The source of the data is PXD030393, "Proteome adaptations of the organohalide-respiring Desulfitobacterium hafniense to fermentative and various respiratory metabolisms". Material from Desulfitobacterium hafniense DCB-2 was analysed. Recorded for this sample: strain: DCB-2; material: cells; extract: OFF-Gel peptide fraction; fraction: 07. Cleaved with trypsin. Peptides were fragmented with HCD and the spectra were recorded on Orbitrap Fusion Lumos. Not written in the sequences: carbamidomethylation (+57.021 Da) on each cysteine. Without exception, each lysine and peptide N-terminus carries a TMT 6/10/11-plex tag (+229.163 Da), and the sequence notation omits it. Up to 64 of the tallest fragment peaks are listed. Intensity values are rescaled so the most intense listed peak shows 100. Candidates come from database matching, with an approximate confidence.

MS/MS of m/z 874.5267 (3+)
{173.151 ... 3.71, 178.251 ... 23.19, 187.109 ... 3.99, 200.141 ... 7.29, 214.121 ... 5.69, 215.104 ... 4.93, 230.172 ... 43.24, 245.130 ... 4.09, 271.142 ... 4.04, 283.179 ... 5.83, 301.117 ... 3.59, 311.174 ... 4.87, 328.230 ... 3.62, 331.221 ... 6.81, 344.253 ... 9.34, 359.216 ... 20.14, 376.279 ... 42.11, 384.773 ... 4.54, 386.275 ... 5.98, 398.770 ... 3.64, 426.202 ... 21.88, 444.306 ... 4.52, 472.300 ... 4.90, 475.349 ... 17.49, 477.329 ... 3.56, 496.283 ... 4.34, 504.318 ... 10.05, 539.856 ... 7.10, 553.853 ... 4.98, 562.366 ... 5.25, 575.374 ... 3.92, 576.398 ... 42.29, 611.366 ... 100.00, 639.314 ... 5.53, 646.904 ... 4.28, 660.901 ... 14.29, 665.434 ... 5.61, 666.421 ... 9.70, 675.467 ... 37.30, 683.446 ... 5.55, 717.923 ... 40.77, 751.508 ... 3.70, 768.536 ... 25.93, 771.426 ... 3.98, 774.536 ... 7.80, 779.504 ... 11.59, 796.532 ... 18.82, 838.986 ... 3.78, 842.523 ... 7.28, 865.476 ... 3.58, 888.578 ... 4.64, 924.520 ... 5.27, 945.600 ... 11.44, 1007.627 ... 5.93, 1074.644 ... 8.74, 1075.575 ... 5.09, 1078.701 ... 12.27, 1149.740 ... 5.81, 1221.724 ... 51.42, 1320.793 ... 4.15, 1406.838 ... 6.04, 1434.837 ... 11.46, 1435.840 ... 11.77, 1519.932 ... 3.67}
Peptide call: RPISIPGGVDVNIEGNVVTVK (0.99)
Mods: only the fixed ones
Molecular formula: C111[13C]8H203N29[15N]2O34
Precursor error: +10.1 ppm
Explained intensity: 78%
Bond coverage: 16 of 20
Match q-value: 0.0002
From protein: Large ribosomal subunit protein uL6 (rplF, B8G1Y1)
Organism: Desulfitobacterium hafniense
Observed mass: 2620.558 Da
Annotation: internal-VD-CO 187.109 | internal-VN 214.121 | internal-VD 215.104 | tag ion 230.172 | internal-GNV 271.142 | internal-EGN 301.117 | internal-PGGV 311.174 | y1 376.279 | b1 386.275 | b5(2+) 398.770 | internal-PGGVD 426.202 | y2 475.349 | b8(2+) 504.318 | b9(2+) 553.853 | y3 576.398 | b10(2+) 611.366 | b11(2+) 660.901 | b4-H2O 665.434 | b4-NH3 666.421 | y4 675.467 | b4 683.446 | b12(2+) 717.923 | a5 768.536 | y5 774.536 | b5-NH3 779.504 | b5 796.532 | b14(2+) 838.986 | y6 888.578 | b16(2+) 924.520 | y7 945.600 | b8 1007.627 | y8 1074.644 | b10 1221.724 | b11 1320.793 | a12 1406.838 | b12 1434.837 | b12 isotope 1435.840